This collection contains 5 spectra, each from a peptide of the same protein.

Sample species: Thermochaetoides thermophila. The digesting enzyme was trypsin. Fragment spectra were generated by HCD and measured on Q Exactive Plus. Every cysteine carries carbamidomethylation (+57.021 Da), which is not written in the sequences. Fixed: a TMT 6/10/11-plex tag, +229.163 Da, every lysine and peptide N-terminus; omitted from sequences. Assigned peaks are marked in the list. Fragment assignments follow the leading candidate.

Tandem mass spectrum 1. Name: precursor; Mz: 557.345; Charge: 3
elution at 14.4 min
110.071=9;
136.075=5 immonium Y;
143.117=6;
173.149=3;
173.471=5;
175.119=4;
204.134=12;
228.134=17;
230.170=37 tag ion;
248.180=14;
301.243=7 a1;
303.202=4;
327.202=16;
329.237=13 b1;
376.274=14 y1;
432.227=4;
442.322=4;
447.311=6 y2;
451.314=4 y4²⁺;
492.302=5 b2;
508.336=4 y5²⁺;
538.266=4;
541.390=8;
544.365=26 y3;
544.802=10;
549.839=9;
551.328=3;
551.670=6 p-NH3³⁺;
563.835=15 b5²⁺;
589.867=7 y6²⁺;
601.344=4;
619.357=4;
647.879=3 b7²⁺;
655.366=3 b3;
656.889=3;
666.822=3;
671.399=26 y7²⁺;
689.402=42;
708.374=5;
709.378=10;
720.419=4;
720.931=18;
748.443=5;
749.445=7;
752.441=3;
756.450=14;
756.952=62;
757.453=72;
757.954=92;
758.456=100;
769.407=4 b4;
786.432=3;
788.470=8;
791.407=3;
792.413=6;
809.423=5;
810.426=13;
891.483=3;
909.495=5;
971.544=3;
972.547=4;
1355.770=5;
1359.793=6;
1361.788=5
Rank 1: VYYNKPAK - 0.99

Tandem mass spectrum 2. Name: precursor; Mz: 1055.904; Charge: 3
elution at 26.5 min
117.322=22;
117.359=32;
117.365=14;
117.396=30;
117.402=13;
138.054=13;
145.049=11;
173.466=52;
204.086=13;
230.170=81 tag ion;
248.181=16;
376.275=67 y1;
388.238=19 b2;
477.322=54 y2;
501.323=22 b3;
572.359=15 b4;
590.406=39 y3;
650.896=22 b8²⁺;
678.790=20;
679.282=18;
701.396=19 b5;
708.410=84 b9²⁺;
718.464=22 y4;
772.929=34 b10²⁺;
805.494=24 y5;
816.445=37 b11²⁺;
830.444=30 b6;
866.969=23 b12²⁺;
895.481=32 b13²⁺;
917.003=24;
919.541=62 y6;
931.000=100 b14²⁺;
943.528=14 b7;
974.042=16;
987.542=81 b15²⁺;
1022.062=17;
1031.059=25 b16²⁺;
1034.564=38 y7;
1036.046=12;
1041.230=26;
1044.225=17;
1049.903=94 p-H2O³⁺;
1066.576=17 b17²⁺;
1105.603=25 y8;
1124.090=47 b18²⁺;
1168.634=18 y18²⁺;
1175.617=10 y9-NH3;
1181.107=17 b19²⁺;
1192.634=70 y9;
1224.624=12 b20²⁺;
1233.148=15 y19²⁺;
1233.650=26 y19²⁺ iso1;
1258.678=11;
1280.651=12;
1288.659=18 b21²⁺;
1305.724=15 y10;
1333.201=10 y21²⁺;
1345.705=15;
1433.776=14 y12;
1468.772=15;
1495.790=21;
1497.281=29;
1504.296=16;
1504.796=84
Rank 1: GTIAEELKDESTGAISADNSQLTK - 0.99

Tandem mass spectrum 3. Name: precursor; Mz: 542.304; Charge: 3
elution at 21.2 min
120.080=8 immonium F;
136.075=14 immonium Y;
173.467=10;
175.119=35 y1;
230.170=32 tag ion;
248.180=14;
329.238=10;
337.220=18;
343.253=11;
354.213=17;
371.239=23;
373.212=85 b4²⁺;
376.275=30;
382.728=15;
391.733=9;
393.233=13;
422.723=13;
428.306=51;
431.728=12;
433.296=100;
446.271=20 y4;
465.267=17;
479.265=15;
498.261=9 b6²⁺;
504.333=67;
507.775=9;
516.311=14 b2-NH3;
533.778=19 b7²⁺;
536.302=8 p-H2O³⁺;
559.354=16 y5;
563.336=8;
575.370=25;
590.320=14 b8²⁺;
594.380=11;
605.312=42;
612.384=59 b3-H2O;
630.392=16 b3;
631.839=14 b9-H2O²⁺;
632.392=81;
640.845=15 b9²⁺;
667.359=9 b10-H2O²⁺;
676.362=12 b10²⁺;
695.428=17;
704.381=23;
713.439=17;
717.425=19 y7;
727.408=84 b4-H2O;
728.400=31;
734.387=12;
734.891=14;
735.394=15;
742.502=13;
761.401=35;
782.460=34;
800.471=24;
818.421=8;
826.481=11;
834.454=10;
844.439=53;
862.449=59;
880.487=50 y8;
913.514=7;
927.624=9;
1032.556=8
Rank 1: RFPDYSAITAVR - 0.99

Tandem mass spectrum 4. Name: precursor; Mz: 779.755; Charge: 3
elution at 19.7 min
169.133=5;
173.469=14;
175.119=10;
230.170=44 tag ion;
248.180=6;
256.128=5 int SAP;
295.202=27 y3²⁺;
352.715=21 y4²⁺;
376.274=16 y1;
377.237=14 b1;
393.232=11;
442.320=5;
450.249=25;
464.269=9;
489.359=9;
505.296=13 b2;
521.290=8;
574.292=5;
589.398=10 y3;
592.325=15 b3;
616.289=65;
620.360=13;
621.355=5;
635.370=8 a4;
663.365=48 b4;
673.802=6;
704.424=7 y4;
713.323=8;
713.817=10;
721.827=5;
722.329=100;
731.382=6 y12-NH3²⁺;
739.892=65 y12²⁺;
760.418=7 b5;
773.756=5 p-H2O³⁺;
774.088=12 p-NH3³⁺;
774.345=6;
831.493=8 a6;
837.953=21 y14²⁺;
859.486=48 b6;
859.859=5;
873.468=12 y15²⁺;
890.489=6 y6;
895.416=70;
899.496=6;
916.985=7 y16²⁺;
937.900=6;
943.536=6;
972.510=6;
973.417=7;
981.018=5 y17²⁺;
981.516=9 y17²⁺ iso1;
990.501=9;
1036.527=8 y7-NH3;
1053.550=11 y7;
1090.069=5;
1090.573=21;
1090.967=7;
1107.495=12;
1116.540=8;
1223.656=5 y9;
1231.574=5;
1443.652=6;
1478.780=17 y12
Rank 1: FQSAPVPGTGIYADDGRK - 0.99

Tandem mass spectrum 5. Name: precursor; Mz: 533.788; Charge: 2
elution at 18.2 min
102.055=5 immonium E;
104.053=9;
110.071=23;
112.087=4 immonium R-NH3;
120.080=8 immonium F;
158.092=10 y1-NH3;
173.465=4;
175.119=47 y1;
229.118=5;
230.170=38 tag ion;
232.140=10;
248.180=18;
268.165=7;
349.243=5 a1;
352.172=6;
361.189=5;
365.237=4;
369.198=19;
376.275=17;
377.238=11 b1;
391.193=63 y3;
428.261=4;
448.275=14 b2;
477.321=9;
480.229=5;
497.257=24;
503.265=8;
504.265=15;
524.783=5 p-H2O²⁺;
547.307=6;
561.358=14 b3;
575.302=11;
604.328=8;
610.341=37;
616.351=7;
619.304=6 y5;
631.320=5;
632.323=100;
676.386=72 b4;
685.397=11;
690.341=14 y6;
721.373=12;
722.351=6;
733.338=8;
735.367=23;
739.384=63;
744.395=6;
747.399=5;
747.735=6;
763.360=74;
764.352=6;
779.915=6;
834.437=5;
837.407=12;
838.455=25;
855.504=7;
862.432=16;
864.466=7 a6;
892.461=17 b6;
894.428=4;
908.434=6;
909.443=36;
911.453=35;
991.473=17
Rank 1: FALDSER - 0.95

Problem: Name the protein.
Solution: Sulfite reductase [NADPH] subunit beta (CTHT_0039450, G0S4A2, Chaetomium thermophilum).